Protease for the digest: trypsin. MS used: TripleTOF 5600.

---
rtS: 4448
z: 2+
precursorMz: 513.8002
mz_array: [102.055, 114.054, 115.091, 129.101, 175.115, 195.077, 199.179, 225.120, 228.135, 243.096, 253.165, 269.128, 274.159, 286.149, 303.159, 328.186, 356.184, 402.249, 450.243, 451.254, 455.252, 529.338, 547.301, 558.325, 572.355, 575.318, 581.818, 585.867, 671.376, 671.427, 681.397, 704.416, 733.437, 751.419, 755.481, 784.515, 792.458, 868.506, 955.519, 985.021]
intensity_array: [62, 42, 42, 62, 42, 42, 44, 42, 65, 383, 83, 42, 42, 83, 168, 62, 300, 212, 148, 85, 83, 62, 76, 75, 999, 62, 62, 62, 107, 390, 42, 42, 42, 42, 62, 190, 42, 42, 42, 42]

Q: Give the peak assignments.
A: y1+ +R (175.12); y3+ +VQ (402.25); y5+ +GL (572.36); y6+ +V (671.43); y7+ +L (784.52); b1+ +[+42.0106]-A (114.05); b2+ +E (243.10); b3+ +L (356.18); b4+ +V (455.25); y2-NH3+ (286.15); a3+ (328.19); VQ internal (228.14); imm(E) (102.06)

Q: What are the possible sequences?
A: [+42.0106]-AELVGLVQR
Probability correct: 0.99

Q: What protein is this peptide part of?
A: Adenylyl cyclase-associated protein (LOC109067533, A0A8C2H2B8), residues 2 to 10; the same sequence is also encoded elsewhere (other genes: 1).